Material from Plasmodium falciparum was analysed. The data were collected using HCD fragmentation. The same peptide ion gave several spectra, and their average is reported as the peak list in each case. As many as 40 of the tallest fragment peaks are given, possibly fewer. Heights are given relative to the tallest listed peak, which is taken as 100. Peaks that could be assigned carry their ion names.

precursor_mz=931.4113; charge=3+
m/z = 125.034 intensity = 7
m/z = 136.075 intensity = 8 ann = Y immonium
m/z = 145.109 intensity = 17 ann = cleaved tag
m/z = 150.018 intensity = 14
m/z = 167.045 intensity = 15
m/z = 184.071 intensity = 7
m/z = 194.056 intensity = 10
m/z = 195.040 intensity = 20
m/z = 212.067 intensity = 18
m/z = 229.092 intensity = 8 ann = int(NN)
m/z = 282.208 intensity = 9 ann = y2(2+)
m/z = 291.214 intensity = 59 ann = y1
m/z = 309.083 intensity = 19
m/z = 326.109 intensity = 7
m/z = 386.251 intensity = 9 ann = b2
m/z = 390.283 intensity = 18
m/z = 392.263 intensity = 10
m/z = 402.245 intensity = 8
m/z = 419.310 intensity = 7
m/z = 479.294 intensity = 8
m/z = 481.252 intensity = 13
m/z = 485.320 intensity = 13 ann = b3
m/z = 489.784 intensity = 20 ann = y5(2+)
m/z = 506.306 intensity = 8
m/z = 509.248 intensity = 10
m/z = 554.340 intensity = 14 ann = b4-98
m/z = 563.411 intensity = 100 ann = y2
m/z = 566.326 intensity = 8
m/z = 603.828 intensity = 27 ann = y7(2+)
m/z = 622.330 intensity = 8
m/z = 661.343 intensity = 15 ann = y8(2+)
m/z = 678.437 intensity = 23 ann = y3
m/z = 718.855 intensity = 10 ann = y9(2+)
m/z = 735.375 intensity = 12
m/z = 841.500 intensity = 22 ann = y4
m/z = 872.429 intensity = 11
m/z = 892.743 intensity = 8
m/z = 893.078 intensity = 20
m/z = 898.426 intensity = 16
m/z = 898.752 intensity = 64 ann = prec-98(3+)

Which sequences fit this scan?
- [iTRAQ4plex]-LQVS[Phospho]NDDNMDDDNNHYDK[iTRAQ4plex]K[iTRAQ4plex]: 99%